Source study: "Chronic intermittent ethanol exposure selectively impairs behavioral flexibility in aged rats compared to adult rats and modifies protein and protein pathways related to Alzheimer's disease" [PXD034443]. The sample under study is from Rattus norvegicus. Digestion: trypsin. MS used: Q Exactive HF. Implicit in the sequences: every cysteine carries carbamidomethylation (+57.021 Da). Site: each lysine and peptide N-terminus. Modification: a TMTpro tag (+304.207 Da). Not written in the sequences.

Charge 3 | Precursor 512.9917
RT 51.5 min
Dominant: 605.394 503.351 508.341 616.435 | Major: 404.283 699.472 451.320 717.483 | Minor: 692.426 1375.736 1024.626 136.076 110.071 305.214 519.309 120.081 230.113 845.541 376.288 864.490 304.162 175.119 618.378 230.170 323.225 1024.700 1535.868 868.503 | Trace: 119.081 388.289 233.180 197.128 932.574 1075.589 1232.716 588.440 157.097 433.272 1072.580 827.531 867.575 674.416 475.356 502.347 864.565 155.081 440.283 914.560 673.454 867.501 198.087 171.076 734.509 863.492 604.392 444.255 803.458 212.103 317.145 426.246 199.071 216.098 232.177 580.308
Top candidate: VVITQSPGK (near certain)
Modifications: only the fixed ones | Molecular formula: C57[13C]14H123N13[15N]4O19 | Calculated mass: 1535.9532 Da | Precursor error: +0.0 ppm | Explained intensity: 72% | Backbone bonds with an ion: 8 of 8 | Neutral mass: 1535.953 Da | Order not shown by the fragments: none
Peak identities: 155.081 [PG internal] | 198.087 [QS-H2O internal] | 212.103 [TQ-H2O internal] | 216.098 [QS internal] | 230.113 [TQ internal] | 305.214 [intact tag] | 317.145 [TQS internal] | 376.288 [a1] | 404.283 [b1] | 451.320 [y1] | 475.356 [a2] | 503.351 [b2] | 508.341 [y2] | 588.440 [a3] | 605.394 [y3] | 616.435 [b3] | 674.416 [y4-H2O] | 692.426 [y4] | 699.472 [b4-H2O] | 717.483 [b4] | 803.458 [y5-NH3] | 827.531 [b5-H2O] | 845.541 [b5] | 914.560 [b6-H2O] | 932.574 [b6]